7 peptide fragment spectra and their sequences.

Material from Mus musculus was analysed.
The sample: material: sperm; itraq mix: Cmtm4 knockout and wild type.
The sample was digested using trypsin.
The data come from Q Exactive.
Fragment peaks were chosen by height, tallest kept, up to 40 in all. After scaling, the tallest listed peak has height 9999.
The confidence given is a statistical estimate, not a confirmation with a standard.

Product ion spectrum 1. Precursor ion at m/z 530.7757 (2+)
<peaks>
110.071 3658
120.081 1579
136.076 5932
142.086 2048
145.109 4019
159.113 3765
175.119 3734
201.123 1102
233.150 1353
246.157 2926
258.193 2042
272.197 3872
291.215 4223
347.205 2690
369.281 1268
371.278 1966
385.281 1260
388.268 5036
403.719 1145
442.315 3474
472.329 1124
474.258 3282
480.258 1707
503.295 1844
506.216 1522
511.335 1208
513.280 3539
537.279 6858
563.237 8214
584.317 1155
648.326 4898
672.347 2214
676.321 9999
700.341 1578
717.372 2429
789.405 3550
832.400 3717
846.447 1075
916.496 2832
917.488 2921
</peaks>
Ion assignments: y2 +TL = 233.150; b1 +[iTRAQ4plex]-T = 246.157; b3 +YA = 480.258; b4 +G = 537.279; b5 +Y = 700.341; a5 = 672.347; imm. Y = 136.076; cleaved tag = 145.109
Rank 1: [iTRAQ4plex]-TYAGYQTL - almost certain, 98%
Elemental formula: C46[13C]3H73N10[15N]O15
Share of listed intensity explained: 22%
Precursor neutral mass: 1059.537 Da
Residues the ladder does not order: Y2-A3, T7-L8

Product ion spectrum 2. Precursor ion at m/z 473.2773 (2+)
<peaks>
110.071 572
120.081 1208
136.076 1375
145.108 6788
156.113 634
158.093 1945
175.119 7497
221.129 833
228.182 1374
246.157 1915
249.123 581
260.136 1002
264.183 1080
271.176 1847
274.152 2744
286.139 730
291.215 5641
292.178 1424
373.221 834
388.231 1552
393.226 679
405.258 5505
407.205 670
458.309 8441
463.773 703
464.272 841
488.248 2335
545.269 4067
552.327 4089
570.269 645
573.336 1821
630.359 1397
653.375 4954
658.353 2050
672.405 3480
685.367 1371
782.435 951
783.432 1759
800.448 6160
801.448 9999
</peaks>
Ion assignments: y1 +R = 175.119; y4 +GLL = 458.309; y5 +D = 573.336; y6 +V = 672.405; b1 +[iTRAQ4plex]-E = 274.152; b2 +V = 373.221; b3 +D = 488.248; b4 +G = 545.269; b5 +L = 658.353; y1-NH3 = 158.093; y2-NH3 = 271.176; a1 = 246.157; a5 = 630.359; p-H2O++ = 464.272; internal-DGL = 286.139; cleaved tag = 145.108
Rank 1: [iTRAQ4plex]-EVDGLLR - almost certain, 99%
Elemental formula: C38[13C]3H72N11[15N]O13
Share of listed intensity explained: 47%
Precursor neutral mass: 944.540 Da
Residues the ladder does not order: none

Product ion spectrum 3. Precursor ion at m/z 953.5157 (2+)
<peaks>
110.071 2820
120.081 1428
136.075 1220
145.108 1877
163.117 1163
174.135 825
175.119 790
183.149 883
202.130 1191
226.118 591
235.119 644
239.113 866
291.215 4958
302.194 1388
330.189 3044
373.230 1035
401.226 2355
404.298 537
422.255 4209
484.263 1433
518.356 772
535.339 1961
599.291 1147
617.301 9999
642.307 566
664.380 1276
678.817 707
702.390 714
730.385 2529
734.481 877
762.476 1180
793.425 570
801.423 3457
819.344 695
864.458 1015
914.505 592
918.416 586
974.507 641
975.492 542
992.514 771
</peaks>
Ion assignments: y1 +K[iTRAQ4plex] = 291.215; y2 +M = 422.255; y3 +I = 535.339; y4 +E = 664.380; y5 +E = 793.425; y6 +A = 864.458; y7 +Q = 992.514; b1 +[iTRAQ4plex]-G = 202.130; b2 +Q = 330.189; b3 +A = 401.226; b5 +TD = 617.301; b6 +I = 730.385; b7 +A = 801.423; b8 +I = 914.505; y7-H2O = 974.507; y7-NH3 = 975.492; b4-H2O = 484.263; b5-H2O = 599.291; a1 = 174.135; a2 = 302.194; a3 = 373.230; a6 = 702.390; cleaved tag = 145.108
Rank 1: [iTRAQ4plex]-GQATDIAIQAEEIMK[iTRAQ4plex] - almost certain, 99%
Elemental formula: C76[13C]6H140N20[15N]2O27S
Share of listed intensity explained: 74%
Precursor neutral mass: 1905.017 Da
Residues the ladder does not order: T4-D5

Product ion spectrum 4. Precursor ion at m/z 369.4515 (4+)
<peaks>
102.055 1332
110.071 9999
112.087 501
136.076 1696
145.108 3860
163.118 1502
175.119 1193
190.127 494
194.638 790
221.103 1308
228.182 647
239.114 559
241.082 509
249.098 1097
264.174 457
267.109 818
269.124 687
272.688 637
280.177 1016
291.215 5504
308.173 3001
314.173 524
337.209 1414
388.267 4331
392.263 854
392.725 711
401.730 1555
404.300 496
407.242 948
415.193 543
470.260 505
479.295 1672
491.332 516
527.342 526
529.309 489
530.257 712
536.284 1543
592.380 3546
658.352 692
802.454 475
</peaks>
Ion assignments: y1 +K[iTRAQ4plex] = 291.215; y2 +P = 388.267; y2++ = 194.638; y3++ +R = 272.688; y4++ +E = 337.209; y5 +E = 802.454; y5++ = 401.730; y6++ +H = 470.260; b1 +[iTRAQ4plex]-Y = 308.173; b2 +V = 407.242; b3 +E = 536.284; y3-NH3 = 527.342; y3-NH3++ = 264.174; y5-H2O++ = 392.725; a1 = 280.177; internal-EH-CO = 239.114; internal-EH-H2O = 249.098; internal-EH = 267.109; internal-EER = 415.193; imm. E = 102.055; imm. H = 110.071; imm. R-NH3 = 112.087; imm. Y = 136.076; cleaved tag = 145.108
Rank 1: [iTRAQ4plex]-YVEHEERPK[iTRAQ4plex] - almost certain, 99%
Elemental formula: C60[13C]6H103N17[15N]2O19
Share of listed intensity explained: 73%
Precursor neutral mass: 1473.777 Da
Residues the ladder does not order: none

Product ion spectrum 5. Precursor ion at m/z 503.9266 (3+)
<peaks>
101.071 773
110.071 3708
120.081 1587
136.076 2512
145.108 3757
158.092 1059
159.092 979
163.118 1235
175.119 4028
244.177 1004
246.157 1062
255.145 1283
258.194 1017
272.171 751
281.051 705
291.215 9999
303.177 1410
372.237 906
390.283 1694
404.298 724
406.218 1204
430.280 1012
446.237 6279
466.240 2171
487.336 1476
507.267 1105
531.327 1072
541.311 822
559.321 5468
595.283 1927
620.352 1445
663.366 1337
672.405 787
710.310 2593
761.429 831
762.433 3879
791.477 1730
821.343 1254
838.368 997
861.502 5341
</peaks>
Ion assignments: y1 +R = 175.119; y3 +AG = 303.177; y4 +Y = 466.240; y5 +E = 595.283; y6 +D = 710.310; y7 +Q = 838.368; b1 +[iTRAQ4plex]-T = 246.157; b3 +AE = 446.237; b4 +L = 559.321; b5 +L = 672.405; y1-NH3 = 158.092; y7-NH3 = 821.343; b4-H2O = 541.311; a4 = 531.327; imm. Q = 101.071; imm. Y = 136.076; cleaved tag = 145.108
Rank 1: [iTRAQ4plex]-TAELLQDEYAGR - almost certain, 99%
Elemental formula: C62[13C]3H104N17[15N]O23
Share of listed intensity explained: 46%
Precursor neutral mass: 1508.758 Da
Residues the ladder does not order: A2-E3, A10-G11

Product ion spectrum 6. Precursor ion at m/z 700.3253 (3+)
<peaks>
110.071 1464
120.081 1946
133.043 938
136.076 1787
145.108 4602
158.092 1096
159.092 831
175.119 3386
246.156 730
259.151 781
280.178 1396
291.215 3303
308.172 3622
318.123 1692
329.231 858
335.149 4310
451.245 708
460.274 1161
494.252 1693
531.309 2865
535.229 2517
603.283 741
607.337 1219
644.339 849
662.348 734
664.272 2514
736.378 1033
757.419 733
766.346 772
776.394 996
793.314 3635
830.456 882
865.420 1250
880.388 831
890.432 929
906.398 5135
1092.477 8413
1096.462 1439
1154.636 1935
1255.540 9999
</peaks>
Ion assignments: y1 +R = 175.119; y5 = 603.283; y6 +Y = 766.346; y7 +N = 880.388; y9 +SE = 1096.462; b2 +[iTRAQ4plex]-AL = 329.231; b3 +M = 460.274; b4 +A = 531.309; b5 +M = 662.348; b6 +N = 776.394; b7 +N = 890.432; y1-NH3 = 158.092; b5-H2O = 644.339; imm. Y = 136.076; cleaved tag = 145.108
Rank 1: [iTRAQ4plex]-ALMAMNNLSENYENQGR - highly likely, 90%
Elemental formula: C83[13C]3H139N26[15N]O30S2
Share of listed intensity explained: 27%
Precursor neutral mass: 2097.954 Da
Residues the ladder does not order: A1-L2, S9-E10, E13-G16

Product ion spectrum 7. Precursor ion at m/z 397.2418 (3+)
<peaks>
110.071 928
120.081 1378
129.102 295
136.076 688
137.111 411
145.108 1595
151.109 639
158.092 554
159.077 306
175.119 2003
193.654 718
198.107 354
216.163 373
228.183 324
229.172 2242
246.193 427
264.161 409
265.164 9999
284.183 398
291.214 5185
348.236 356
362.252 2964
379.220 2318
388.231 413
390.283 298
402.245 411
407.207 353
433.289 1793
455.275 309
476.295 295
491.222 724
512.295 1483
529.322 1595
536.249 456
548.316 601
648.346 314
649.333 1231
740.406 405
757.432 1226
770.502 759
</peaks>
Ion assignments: y1 +K[iTRAQ4plex] = 291.214; y2 +A = 362.252; y3 +A = 433.289; y4 +D = 548.316; b1++ +[iTRAQ4plex]-R = 151.109; b3 +LD = 529.322; b3++ = 265.164; b5 +LD = 757.432; b5++ = 379.220; b3-NH3 = 512.295; b5-NH3 = 740.406; cleaved tag = 145.108
Rank 1: [iTRAQ4plex]-RLDLDAAK[iTRAQ4plex] - almost certain, 99%
Elemental formula: C46[13C]6H92N14[15N]2O15
Share of listed intensity explained: 63%
Precursor neutral mass: 1188.704 Da
Residues the ladder does not order: L2-D3